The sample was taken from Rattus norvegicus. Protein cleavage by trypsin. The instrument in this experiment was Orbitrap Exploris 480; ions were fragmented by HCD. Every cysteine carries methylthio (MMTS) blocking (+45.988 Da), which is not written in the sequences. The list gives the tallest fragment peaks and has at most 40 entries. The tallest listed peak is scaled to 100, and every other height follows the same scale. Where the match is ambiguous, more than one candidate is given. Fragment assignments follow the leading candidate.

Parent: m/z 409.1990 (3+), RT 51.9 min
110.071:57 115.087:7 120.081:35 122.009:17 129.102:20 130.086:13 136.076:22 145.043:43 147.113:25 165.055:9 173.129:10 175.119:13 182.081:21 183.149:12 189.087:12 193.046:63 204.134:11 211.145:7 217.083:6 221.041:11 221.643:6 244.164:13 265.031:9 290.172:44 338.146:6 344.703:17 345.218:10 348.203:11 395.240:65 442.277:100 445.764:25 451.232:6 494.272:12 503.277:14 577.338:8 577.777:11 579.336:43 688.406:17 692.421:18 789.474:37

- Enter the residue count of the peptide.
  Peptide length = 11 residues.

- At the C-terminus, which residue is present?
  R = arginine.

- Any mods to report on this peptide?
  No, none.

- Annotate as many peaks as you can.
  y4 (442.277), y7 2+ (395.240), a2 (193.046), Imm-H (110.071), y5 2+ (290.172), y5 (579.336), y7 (789.474), y8 2+ (445.764), y6 (692.421), y9 2+ (503.277), y1 (175.119), internal PL-CO (183.149), y9-H2O 2+ (494.272), internal DT-CO (189.087), b2 (221.041), y10 2+ (577.777), internal PLH (348.203), internal CD (265.031), internal PL (211.145), y4 2+ (221.643), internal DT (217.083)

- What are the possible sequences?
  ACDTPLHPLGR
ID confidence: 99%